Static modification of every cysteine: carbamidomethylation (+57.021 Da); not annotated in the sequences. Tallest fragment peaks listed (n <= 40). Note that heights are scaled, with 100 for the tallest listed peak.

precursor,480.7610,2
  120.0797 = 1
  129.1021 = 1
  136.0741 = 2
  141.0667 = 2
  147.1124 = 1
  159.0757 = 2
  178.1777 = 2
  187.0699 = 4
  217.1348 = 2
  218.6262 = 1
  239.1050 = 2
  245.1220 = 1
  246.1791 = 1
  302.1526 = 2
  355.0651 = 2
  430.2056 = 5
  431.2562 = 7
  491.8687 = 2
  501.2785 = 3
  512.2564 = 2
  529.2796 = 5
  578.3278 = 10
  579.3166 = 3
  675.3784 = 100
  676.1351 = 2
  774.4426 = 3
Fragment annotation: 675.3784 -> y(6), 578.3278 -> y(5), 431.2562 -> y(4), 430.2056 -> internal-PFGQ, 187.0699 -> b(2), 774.4426 -> y(7), 512.2564 -> b(5)-H2O, 159.0757 -> a(2), 129.1021 -> y(1)-H2O, 246.1791 -> y(2), 147.1124 -> y(1), 120.0797 -> immonium F
Best candidate: ADVPFGQVK
P(correct): 99%
Also possible: none
Modifications: none | Monoisotopic mass: 959.5076 Da | Precursor mass error: -0.2 ppm | Share of listed intensity explained: 81% | Cleavages seen: 6 of 8 | Order taken from the database: A1-D2, G6-Q7

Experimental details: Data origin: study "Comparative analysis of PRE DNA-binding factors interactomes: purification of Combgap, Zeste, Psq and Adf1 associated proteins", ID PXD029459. Organism(s): Drosophila melanogaster. Enzyme used for proteolysis: trypsin. These spectra were measured on Orbitrap Fusion Lumos.